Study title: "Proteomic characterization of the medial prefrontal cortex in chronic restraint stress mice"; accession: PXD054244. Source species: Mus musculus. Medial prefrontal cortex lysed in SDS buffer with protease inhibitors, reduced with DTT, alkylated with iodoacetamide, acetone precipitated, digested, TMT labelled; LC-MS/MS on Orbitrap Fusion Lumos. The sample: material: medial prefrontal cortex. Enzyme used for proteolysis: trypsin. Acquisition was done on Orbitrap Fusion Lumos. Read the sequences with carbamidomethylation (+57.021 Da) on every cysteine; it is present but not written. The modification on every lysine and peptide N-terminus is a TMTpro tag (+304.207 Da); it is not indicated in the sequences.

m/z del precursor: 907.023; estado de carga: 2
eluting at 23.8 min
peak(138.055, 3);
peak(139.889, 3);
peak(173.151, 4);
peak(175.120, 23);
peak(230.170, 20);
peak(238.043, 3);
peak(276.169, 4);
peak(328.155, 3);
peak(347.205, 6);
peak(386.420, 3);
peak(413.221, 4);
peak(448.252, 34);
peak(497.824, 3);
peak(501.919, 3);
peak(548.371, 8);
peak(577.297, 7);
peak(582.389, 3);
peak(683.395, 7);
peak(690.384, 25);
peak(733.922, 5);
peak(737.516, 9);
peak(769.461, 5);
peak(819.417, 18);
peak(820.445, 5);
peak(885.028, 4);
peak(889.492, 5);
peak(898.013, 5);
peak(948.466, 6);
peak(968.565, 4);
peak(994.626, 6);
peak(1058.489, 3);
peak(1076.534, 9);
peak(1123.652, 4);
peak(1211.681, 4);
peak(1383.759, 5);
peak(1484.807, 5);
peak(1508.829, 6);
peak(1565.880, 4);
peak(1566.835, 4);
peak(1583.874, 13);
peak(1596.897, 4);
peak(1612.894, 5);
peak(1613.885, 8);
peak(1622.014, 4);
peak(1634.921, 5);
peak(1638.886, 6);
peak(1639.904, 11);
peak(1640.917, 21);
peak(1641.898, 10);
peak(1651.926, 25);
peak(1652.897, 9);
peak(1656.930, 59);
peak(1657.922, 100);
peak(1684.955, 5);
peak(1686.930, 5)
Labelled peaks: 175.120 y1 +R; 276.169 y2 +T; 347.205 y3 +A; 448.252 y4 +T; 577.297 y5 +E; 690.384 y6 +L; 819.417 y7 +E; 948.466 y8 +E; 1076.534 y9 +Q; 737.516 b1 +K; 994.626 b3 +QE; 1123.652 b4 +E; 683.395 b6^2 +LE; 733.922 b7^2 +T; 898.013 precursor-H2O^2
Peptide: KQEELETATR
Assignment confidence: very strong
Molecular formula: C65[13C]14H135N17[15N]4O26; Bonds covered: 9 of 9; Residues whose order the peaks leave open: none